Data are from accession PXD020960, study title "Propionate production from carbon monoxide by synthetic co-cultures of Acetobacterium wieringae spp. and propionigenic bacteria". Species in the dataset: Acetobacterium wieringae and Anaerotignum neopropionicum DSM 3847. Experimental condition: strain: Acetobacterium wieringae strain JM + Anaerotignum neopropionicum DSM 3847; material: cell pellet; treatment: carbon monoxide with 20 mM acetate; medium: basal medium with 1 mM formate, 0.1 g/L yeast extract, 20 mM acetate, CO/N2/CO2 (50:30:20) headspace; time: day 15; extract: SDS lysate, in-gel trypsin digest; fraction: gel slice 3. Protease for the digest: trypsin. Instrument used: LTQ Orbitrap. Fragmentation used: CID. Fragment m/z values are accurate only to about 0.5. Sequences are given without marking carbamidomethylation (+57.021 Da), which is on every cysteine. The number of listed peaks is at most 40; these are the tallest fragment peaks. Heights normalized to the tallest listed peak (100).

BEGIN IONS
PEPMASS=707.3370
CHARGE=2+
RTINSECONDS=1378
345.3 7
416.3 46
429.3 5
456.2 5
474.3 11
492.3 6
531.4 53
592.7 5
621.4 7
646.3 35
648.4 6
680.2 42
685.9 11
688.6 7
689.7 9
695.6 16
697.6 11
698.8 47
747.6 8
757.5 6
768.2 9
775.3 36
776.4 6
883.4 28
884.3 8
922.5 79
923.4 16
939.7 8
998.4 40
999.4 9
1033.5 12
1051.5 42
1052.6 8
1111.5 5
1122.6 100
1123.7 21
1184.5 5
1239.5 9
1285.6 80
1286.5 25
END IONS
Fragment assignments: y3 (416.3), y4 (531.4), y5 (646.3), y6 (775.3), y7 (922.5), y8 (1051.5), y9 (1122.6), y10 (1285.6), b4 (492.3), b6 (768.2), b7 (883.4), b8 (998.4), b9 (1111.5), b10 (1239.5), y8-18 (1033.5), b3-18 (345.3), b4-18 (474.3), b5-18 (621.4), precursor-18^2 (698.8), y6 isotope (776.4), b7 isotope (884.3), y7 isotope (923.4), b8 isotope (999.4), y8 isotope (1052.6), y9 isotope (1123.7), y10 isotope (1286.5)
Peptide: KYAEFEDDIQR
Match confidence: 99%
Also possible: nothing close
Modified residues: none | Chemical formula: C62H92N16O22 | Theoretical neutral mass: 1412.6572 Da | Matched intensity: 84% | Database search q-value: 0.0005 | Measured neutral mass: 1412.659 Da